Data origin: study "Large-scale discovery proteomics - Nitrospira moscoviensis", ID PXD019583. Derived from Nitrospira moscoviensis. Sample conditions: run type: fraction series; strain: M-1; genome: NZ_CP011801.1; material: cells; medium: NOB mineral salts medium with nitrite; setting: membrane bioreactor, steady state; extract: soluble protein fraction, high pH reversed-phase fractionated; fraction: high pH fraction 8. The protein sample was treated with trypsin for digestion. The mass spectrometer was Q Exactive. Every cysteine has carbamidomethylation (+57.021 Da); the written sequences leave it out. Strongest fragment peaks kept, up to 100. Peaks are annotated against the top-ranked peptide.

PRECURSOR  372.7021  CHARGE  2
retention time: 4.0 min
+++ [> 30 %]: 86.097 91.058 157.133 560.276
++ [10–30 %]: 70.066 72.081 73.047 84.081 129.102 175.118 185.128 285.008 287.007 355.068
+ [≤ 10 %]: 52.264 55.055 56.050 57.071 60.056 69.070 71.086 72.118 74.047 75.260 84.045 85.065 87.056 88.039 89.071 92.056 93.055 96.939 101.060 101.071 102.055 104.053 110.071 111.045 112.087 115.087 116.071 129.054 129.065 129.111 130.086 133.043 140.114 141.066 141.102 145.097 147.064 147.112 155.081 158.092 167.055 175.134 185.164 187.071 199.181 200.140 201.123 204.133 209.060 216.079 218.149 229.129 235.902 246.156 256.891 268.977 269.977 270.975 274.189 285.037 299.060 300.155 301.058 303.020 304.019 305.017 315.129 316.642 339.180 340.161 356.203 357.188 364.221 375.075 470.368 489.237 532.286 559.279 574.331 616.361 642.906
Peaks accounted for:
84.05	Imm-Q-NH3
86.10	Imm-L/I
88.04	Imm-D
101.07	Imm-Q
112.09	Imm-R-NH3
129.11	Imm-R
157.13	a2
158.09	y1-NH3
175.12	y1
185.13	b2
187.07	internal AD
229.13	y2-NH3
246.16	y2
300.16	internal IAD
315.13	internal ADQ
356.20	y3-H2O
357.19	y3-NH3
489.24	y4
560.28	y5
Suggested sequence: AIADQAR
Estimated probability: 0.85
Other possibilities: nothing close
Modified residues: none
Formula: C30H53N11O11
Error: -4.0 ppm
Share of listed intensity explained: 46%
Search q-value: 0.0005
Measured neutral mass: 743.390 Da